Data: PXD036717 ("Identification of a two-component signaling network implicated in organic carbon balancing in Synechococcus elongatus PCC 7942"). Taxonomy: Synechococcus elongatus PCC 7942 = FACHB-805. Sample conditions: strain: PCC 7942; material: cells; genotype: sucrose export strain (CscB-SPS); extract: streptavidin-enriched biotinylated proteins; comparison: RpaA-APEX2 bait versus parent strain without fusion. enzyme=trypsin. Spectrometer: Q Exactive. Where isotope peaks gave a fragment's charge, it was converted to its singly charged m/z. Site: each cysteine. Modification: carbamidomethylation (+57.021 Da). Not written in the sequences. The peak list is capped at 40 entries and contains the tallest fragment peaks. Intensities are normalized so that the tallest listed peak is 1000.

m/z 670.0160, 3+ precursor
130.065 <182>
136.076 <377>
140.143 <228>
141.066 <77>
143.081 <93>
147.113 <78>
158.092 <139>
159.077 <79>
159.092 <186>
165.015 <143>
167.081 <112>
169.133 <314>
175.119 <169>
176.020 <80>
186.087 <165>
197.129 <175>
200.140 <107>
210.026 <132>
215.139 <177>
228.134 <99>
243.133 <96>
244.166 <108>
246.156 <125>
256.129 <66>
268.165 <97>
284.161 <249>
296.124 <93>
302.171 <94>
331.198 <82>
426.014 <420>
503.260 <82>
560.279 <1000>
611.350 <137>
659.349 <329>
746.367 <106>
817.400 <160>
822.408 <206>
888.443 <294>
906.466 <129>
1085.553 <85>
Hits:
  QVLAGAAPSEPVAAASAADSPK (90%)
Modifications: none
Bond coverage: 8 of 21
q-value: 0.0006
Precursor neutral mass: 2007.026 Da
Residues whose order the peaks leave open: Q1-V2, L3-A7, P8-V12, A15-D19
Matched peaks:
130.065 <182> ?
136.076 <377> ?
140.143 <228> ?
141.066 <77> ?
143.081 <93> ?
147.113 <78> y1
158.092 <139> ?
159.077 <79> ?
159.092 <186> ?
165.015 <143> ?
167.081 <112> ?
169.133 <314> ?
175.119 <169> ?
176.020 <80> ?
186.087 <165> ?
197.129 <175> ?
200.140 <107> a2
210.026 <132> ?
215.139 <177> ?
228.134 <99> b2
243.133 <96> ?
244.166 <108> y2
246.156 <125> ?
256.129 <66> ?
268.165 <97> ?
284.161 <249> ?
296.124 <93> ?
302.171 <94> ?
331.198 <82> y3
426.014 <420> ?
503.260 <82> ?
560.279 <1000> ?
611.350 <137> b7
659.349 <329> ?
746.367 <106> y8
817.400 <160> y9
822.408 <206> ?
888.443 <294> y10
906.466 <129> b10-H2O
1085.553 <85> ?